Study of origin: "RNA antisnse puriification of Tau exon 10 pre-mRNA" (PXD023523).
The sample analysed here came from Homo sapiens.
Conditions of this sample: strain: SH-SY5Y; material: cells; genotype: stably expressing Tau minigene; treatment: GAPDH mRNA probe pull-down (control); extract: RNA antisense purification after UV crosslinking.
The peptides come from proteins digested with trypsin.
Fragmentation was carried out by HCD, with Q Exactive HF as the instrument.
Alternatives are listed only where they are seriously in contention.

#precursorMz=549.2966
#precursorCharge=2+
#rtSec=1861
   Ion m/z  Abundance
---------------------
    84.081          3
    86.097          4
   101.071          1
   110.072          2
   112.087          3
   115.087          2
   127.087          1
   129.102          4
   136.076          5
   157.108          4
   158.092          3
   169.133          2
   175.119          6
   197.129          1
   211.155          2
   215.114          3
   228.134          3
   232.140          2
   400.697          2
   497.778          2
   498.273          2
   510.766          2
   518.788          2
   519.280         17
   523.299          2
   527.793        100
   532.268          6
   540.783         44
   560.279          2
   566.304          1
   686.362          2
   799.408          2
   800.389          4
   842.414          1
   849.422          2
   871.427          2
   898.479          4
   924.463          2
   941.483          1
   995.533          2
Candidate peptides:
#1 RVFEK[Carbamyl]YGR (moderate, 65%)
Observed mass: 1096.579 Da
Marked peaks: 540.783 parent-NH3++; 175.119 y(1); 136.076 imm. Y; 157.108 y(1)-H2O; 158.092 y(1)-NH3; 112.087 imm. R-NH3; 215.114 y(2)-NH3; 849.422 b(6)-NH3; 686.362 b(5)-NH3; 232.140 y(2); 924.463 y(7)-NH3; 941.483 y(7); 566.304 y(4); 842.414 y(6)